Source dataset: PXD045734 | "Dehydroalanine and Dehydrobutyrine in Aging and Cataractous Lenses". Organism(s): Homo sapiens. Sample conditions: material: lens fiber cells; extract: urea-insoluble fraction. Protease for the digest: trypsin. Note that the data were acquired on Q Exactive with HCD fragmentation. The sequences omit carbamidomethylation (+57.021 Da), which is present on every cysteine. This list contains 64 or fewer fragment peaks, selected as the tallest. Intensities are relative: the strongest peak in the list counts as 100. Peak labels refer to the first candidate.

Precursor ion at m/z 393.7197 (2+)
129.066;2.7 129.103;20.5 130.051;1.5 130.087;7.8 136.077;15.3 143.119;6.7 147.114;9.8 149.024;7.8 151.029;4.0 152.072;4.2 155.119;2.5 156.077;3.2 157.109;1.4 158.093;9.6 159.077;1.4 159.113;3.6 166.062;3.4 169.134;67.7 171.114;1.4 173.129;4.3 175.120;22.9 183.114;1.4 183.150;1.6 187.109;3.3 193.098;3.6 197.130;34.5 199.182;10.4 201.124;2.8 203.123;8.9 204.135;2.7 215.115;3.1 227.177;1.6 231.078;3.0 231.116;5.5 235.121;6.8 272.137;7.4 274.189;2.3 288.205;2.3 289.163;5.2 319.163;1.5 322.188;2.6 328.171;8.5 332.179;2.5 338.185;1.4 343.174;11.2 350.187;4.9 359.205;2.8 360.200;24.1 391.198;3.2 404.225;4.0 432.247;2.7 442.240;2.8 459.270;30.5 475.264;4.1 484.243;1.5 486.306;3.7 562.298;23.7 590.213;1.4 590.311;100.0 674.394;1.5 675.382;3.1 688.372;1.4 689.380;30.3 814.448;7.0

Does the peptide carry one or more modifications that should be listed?
No.

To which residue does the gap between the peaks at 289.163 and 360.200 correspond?
That is a gap of 71.037, so it matches alanine (A) (residue mass 71.037).

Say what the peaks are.
175.120 y(1) +R; 289.163 y(3) +GG; 360.200 y(4) +A; 459.270 y(5) +V; 590.311 y(6) +M; 689.380 y(7) +V; 197.130 b(2) +PV; 328.171 b(3) +M; 157.109 y(1)-18; 158.093 y(1)-17; 215.115 y(2)-17; 272.137 y(3)-17; 343.174 y(4)-17; 442.240 y(5)-17; 169.134 a(2); 129.066 int. AG; 143.119 int. VA-28; 171.114 int. VA; 203.123 int. VM-28; 231.116 int. VM

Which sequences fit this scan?
PVMVAGGR (confidence 99%)